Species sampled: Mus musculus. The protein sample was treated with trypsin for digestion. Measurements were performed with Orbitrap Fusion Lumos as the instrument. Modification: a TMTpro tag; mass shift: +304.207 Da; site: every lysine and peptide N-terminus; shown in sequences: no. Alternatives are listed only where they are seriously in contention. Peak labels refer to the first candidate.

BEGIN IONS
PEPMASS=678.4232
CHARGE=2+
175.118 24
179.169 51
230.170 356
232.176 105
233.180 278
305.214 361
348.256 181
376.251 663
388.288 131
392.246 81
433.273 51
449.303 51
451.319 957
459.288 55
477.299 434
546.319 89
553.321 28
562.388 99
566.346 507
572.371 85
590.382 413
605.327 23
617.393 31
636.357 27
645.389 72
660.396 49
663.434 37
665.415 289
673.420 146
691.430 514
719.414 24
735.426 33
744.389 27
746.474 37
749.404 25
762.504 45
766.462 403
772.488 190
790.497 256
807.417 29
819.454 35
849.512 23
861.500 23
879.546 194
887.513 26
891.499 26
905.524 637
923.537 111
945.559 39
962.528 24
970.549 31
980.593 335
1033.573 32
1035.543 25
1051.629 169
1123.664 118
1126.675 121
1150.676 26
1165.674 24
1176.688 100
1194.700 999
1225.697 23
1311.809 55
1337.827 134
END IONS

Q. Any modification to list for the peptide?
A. No, nothing to report.

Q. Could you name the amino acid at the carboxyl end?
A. K (lysine).

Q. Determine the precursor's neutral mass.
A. 1354.832 Da, calculated as (m/z − 1.00728) × 2.

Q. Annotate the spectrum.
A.
* 451.319 = y1 +K
* 566.346 = y2 +D
* 665.415 = y3 +V
* 766.462 = y4 +T
* 879.546 = y5 +L
* 980.593 = y6 +T
* 376.251 = b1 +A
* 477.299 = b2 +T
* 590.382 = b3 +L
* 691.430 = b4 +T
* 790.497 = b5 +V
* 905.524 = b6 +D
* 459.288 = b2-H2O
* 572.371 = b3-H2O
* 673.420 = b4-H2O
* 772.488 = b5-H2O
* 887.513 = b6-H2O
* 348.256 = a1
* 449.303 = a2
* 562.388 = a3
* 663.434 = a4
* 762.504 = a5
* 305.214 = cleaved tag

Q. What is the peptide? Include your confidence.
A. ATLTVDK
Est. probability: 99%

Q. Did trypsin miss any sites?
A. Zero missed sites.